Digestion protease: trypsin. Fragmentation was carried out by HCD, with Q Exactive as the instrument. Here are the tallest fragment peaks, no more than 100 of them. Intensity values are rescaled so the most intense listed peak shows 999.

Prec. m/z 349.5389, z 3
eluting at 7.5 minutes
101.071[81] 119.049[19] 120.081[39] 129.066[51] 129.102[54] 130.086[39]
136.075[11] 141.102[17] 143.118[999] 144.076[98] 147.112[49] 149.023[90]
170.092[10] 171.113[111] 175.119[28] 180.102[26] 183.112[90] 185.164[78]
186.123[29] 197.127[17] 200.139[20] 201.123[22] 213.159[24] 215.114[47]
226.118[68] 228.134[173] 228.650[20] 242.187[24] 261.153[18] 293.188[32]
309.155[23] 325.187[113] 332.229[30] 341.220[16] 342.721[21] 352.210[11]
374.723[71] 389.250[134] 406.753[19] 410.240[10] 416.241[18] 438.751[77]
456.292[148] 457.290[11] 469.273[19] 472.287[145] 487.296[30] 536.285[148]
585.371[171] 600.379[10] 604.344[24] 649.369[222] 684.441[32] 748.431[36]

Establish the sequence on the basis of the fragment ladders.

From precursor m/z 349.5389 and charge 3+, the neutral mass comes to 1045.595 Da.

y ladder from the C-terminus, baseline water + proton = 19.018:
y1 147.112: +128.094 = K
y2 332.229: +185.117 = K(+57.02)
y3 389.250: +57.021 = G
y4 536.285: +147.035 = M(+15.99)
y5 649.369: +113.084 = L/I
y6 748.431: +99.062 = V
Difference between MH+ and the last y ion: 298.17 = a gap that this step does not resolve

b-ion series, N-terminus onward, starting at 1.007 (a proton):
b2 171.113: +170.106 = a gap that could be A + V, or G + L/I
b3 228.134: +57.021 = G

b 228.134 plus y 748.431 differs from the neutral mass plus two protons by 71.04 = A

So far the sequence reads <gap 170.106>GAVLM(ox)GK(cam)K, with masses in place of the unread parts. L is written for L/I.

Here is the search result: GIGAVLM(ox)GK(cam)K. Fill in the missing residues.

The gap of 170.106 is GI, calculated 170.106.
The peptide's calculated mass is 1045.595 Da.

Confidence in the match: 90%
Explained peaks: {"143.118": "a2", "649.369": "y5", "228.134": "b3", "585.371": "y5-CH4SO", "536.285": "y4", "472.287": "y4-CH4SO", "389.250": "y3", "325.187": "y5^2", "171.113": "b2", "101.071": "int GA-CO", "185.164": "int VL-CO", "438.751": "y8^2", "374.723": "y6^2", "129.102": "y1-H2O", "129.066": "int GA", "147.112": "y1", "130.086": "y1-NH3", "748.431": "y6", "684.441": "y6-CH4SO", "293.188": "y5-CH4SO^2", "332.229": "y2", "213.159": "int VL", "342.721": "y6-CH4SO^2", "200.139": "a3", "406.753": "y8-CH4SO^2", "341.220": "int IGAV", "410.240": "y7^2"}